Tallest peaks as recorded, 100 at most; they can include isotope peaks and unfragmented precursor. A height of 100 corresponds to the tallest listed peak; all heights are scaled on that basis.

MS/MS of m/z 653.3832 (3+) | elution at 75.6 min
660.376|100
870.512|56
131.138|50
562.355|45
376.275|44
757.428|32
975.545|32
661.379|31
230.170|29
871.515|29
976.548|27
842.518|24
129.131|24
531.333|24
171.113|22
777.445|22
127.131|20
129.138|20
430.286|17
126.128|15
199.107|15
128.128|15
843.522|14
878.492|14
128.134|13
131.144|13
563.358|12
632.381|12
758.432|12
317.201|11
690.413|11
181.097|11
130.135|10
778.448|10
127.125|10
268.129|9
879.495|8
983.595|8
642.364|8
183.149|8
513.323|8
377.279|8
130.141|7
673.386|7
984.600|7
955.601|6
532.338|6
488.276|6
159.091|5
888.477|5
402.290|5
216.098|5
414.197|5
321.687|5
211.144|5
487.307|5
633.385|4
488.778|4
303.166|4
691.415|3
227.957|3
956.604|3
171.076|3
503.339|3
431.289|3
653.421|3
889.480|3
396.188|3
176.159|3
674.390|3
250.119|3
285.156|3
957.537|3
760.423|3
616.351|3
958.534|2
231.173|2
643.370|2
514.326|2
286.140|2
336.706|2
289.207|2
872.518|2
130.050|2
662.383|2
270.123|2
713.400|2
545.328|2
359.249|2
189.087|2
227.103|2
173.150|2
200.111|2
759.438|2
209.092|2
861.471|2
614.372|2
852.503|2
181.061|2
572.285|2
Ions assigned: 126.128 (reporter), 127.125 (reporter), 127.131 (reporter), 128.128 (reporter), 128.134 (reporter), 129.131 (reporter), 129.138 (reporter), 130.135 (reporter), 130.141 (reporter), 131.138 (reporter), 131.144 (reporter), 159.091 (imm(W)), 171.076 (internal-TS-H2O), 171.113 (internal-PT-CO), 181.097 (internal-PT-H2O), 183.149 (internal-PL-CO), 189.087 (internal-TS), 199.107 (internal-PT), 200.111 (internal-PT 13C), 209.092 (internal-EP-H2O), 211.144 (internal-PL), 216.098 (internal-SQ), 227.103 (internal-EP), 230.170 (intact tag), 231.173 (intact tag 13C), 268.129 (internal-PTS-H2O), 286.140 (internal-PTS), 289.207 (a_1), 317.201 (b_1), 359.249 (y_1-NH3), 376.275 (y_1), 377.279 (y_1 13C), 402.290 (a_2), 414.197 (internal-PTSQ), 430.286 (b_2), 431.289 (b_2 13C), 488.276 (y_6++), 488.778 (y_6++ 13C), 503.339 (a_3), 513.323 (b_3-H2O), 514.326 (b_3-H2O 13C), 531.333 (b_3), 532.338 (b_3 13C), 545.328 (y_2-NH3), 562.355 (y_2), 563.358 (y_2 13C), 632.381 (a_4), 633.385 (a_4 13C), 642.364 (b_4-H2O), 643.370 (b_4-H2O 13C), 660.376 (b_4), 661.379 (b_4 13C), 662.383 (b_4 13C2), 673.386 (y_3-NH3), 674.390 (y_3-NH3 13C), 690.413 (y_3), 691.415 (y_3 13C), 757.428 (b_5), 758.432 (b_5 13C), 759.438 (y_4-H2O), 760.423 (y_4-NH3), 777.445 (y_4), 778.448 (y_4 13C), 842.518 (a_6), 843.522 (a_6 13C), 852.503 (b_6-H2O), 861.471 (y_5-NH3), 870.512 (b_6), 871.515 (b_6 13C), 872.518 (b_6 13C2), 878.492 (y_5), 879.495 (y_5 13C), 955.601 (a_7), 956.604 (a_7 13C), 957.537 (y_6-H2O), 958.534 (y_6-H2O 13C), 975.545 (y_6), 976.548 (y_6 13C), 983.595 (b_7), 984.600 (b_7 13C)
Candidate sequences:
1. [+229.1629]-SLTEPLIPTSQWK[+229.1629] 99%
Modified residues: a TMT 6/10/11-plex tag on the N-terminus and a TMT 6/10/11-plex tag on K13 | Mass error: -0.6 ppm | Intensity explained: 95% | Bonds covered: 12 of 12 | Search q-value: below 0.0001 | Protein's organism: Drosophila melanogaster | Neutral mass: 1957.128 Da | Order taken from the database: none

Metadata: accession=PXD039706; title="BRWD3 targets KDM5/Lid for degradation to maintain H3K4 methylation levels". The specimen is from Drosophila melanogaster. The sample: material: embryos; time: 18-24 h after egg laying; extract: anti-HA immunoprecipitation; mixed conditions: BRWD3-HA IP and Oregon-R control IP, 3 replicates each. The digestion used trypsin. The instrument in this experiment was Orbitrap Fusion; ions were fragmented by HCD.